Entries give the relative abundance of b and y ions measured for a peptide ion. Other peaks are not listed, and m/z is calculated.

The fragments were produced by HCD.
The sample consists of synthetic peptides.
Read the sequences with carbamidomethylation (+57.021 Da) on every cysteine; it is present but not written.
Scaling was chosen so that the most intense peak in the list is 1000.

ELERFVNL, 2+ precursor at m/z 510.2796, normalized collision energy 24
peak_mz = 132.1019, height = 500, id = y1
peak_mz = 243.1339, height = 167, id = b2
peak_mz = 246.1448, height = 1000, id = y2
peak_mz = 345.2133, height = 77, id = y3
peak_mz = 372.1765, height = 26, id = b3
peak_mz = 387.7109, height = 26, id = b6²⁺
peak_mz = 444.7323, height = 218, id = b7²⁺
peak_mz = 492.2816, height = 141, id = y4
peak_mz = 528.2776, height = 64, id = b4
peak_mz = 648.3828, height = 154, id = y5
peak_mz = 675.3461, height = 103, id = b5
peak_mz = 774.4145, height = 936, id = b6
peak_mz = 777.4254, height = 487, id = y6
peak_mz = 888.4574, height = 526, id = b7

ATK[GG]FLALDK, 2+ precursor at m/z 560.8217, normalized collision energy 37
peak_mz = 147.1128, height = 440, id = y1
peak_mz = 173.0921, height = 150, id = b2
peak_mz = 262.1397, height = 870, id = y2
peak_mz = 375.2238, height = 450, id = y3
peak_mz = 415.2299, height = 140, id = b3
peak_mz = 446.2609, height = 1000, id = y4
peak_mz = 474.7793, height = 80, id = y7²⁺
peak_mz = 525.3031, height = 90, id = y8²⁺
peak_mz = 559.3450, height = 550, id = y5
peak_mz = 562.2984, height = 40, id = b4
peak_mz = 675.3824, height = 60, id = b5
peak_mz = 706.4134, height = 940, id = y6
peak_mz = 746.4196, height = 30, id = b6
peak_mz = 948.5513, height = 170, id = y7
peak_mz = 1049.5990, height = 20, id = y8

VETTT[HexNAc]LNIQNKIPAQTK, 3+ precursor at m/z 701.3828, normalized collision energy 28
peak_mz = 147.1128, height = 20, id = y1
peak_mz = 229.1183, height = 520, id = b2
peak_mz = 248.1605, height = 60, id = y2
peak_mz = 330.1660, height = 70, id = b3
peak_mz = 376.2191, height = 20, id = y3
peak_mz = 447.2562, height = 20, id = y4
peak_mz = 544.3090, height = 770, id = y5
peak_mz = 570.8404, height = 20, id = y10²⁺
peak_mz = 627.8619, height = 90, id = y11²⁺
peak_mz = 657.3930, height = 70, id = y6
peak_mz = 684.4039, height = 120, id = y12²⁺
peak_mz = 828.4462, height = 20, id = b13²⁺
peak_mz = 836.4674, height = 1000, id = y13²⁺
peak_mz = 886.9913, height = 30, id = y14²⁺
peak_mz = 899.5309, height = 60, id = y8
peak_mz = 937.5151, height = 120, id = y15²⁺
peak_mz = 1002.0364, height = 20, id = y16²⁺
peak_mz = 1027.5895, height = 70, id = y9
peak_mz = 1140.6736, height = 30, id = y10
peak_mz = 1254.7164, height = 50, id = y11
peak_mz = 1367.8005, height = 20, id = y12
peak_mz = 1671.9276, height = 30, id = y13

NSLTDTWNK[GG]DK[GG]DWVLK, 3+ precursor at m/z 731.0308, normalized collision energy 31
peak_mz = 147.1128, height = 430, id = y1
peak_mz = 202.0822, height = 680, id = b2
peak_mz = 260.1969, height = 670, id = y2
peak_mz = 315.1663, height = 390, id = b3
peak_mz = 359.2653, height = 230, id = y3
peak_mz = 416.2140, height = 60, id = b4
peak_mz = 545.3446, height = 340, id = y4
peak_mz = 630.3408, height = 160, id = y8²⁺
peak_mz = 660.3715, height = 170, id = y5
peak_mz = 687.3622, height = 390, id = y9²⁺
peak_mz = 780.4019, height = 290, id = y10²⁺
peak_mz = 830.9257, height = 410, id = y11²⁺
peak_mz = 888.4392, height = 360, id = y12²⁺
peak_mz = 902.5094, height = 240, id = y6
peak_mz = 938.9630, height = 1000, id = y13²⁺
peak_mz = 995.5051, height = 340, id = y14²⁺
peak_mz = 1017.5364, height = 370, id = y7
peak_mz = 1039.0211, height = 60, id = y15²⁺
peak_mz = 1259.6743, height = 170, id = y8
peak_mz = 1373.7172, height = 170, id = y9
peak_mz = 1559.7965, height = 50, id = y10

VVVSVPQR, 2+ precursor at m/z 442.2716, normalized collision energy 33
peak_mz = 175.1190, height = 230, id = y1
peak_mz = 199.1441, height = 360, id = b2
peak_mz = 298.2125, height = 20, id = b3
peak_mz = 400.2303, height = 310, id = y3
peak_mz = 499.2987, height = 100, id = y4
peak_mz = 586.3307, height = 540, id = y5
peak_mz = 685.3992, height = 1000, id = y6
peak_mz = 784.4676, height = 80, id = y7

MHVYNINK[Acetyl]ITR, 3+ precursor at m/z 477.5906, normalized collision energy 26
peak_mz = 175.1190, height = 170, id = y1
peak_mz = 195.1290, height = 20, id = y3²⁺
peak_mz = 269.1067, height = 390, id = b2
peak_mz = 276.1666, height = 890, id = y2
peak_mz = 280.1818, height = 100, id = y4²⁺
peak_mz = 323.1443, height = 70, id = b5²⁺
peak_mz = 337.2032, height = 110, id = y5²⁺
peak_mz = 368.1751, height = 370, id = b3
peak_mz = 379.6863, height = 20, id = b6²⁺
peak_mz = 389.2507, height = 760, id = y3
peak_mz = 393.7452, height = 60, id = y6²⁺
peak_mz = 521.7606, height = 210, id = b8²⁺
peak_mz = 531.2384, height = 160, id = b4
peak_mz = 559.3562, height = 690, id = y4
peak_mz = 645.2814, height = 1000, id = b5
peak_mz = 650.3621, height = 20, id = y10²⁺
peak_mz = 673.3992, height = 890, id = y5
peak_mz = 758.3654, height = 310, id = b6
peak_mz = 786.4832, height = 30, id = y6
peak_mz = 872.4083, height = 110, id = b7
peak_mz = 1042.5139, height = 40, id = b8

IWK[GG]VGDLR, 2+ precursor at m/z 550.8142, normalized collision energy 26
peak_mz = 175.1190, height = 140, id = y1
peak_mz = 288.2030, height = 570, id = y2
peak_mz = 300.1707, height = 250, id = b2
peak_mz = 401.2325, height = 160, id = y6²⁺
peak_mz = 460.2514, height = 240, id = y4
peak_mz = 494.2722, height = 570, id = y7²⁺
peak_mz = 542.3085, height = 370, id = b3
peak_mz = 559.3198, height = 590, id = y5
peak_mz = 641.3770, height = 100, id = b4
peak_mz = 801.4577, height = 1000, id = y6
peak_mz = 813.4254, height = 150, id = b6
peak_mz = 987.5370, height = 140, id = y7

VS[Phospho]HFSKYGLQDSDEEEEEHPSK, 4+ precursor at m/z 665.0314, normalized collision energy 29
peak_mz = 147.1128, height = 170, id = y1
peak_mz = 234.1448, height = 160, id = y2
peak_mz = 234.6319, height = 90, id = y4²⁺
peak_mz = 299.1532, height = 80, id = y5²⁺
peak_mz = 331.1976, height = 1000, id = y3
peak_mz = 363.6745, height = 150, id = y6²⁺
peak_mz = 428.1958, height = 180, id = y7²⁺
peak_mz = 468.2565, height = 210, id = y4
peak_mz = 492.7171, height = 110, id = y8²⁺
peak_mz = 557.2384, height = 130, id = y9²⁺
peak_mz = 597.2991, height = 450, id = y5
peak_mz = 631.2658, height = 70, id = y16³⁺
peak_mz = 673.9641, height = 50, id = y17³⁺
peak_mz = 702.9748, height = 110, id = y18³⁺
peak_mz = 715.3110, height = 100, id = b12²⁺
peak_mz = 715.7813, height = 220, id = y12²⁺
peak_mz = 726.3417, height = 570, id = y6
peak_mz = 751.9976, height = 250, id = y19³⁺
peak_mz = 779.8106, height = 230, id = y13²⁺
peak_mz = 797.6839, height = 110, id = y20³⁺
peak_mz = 837.3458, height = 220, id = b14²⁺
peak_mz = 855.3843, height = 550, id = y7
peak_mz = 864.8634, height = 130, id = y15²⁺
peak_mz = 946.3950, height = 110, id = y16²⁺
peak_mz = 984.4269, height = 140, id = y8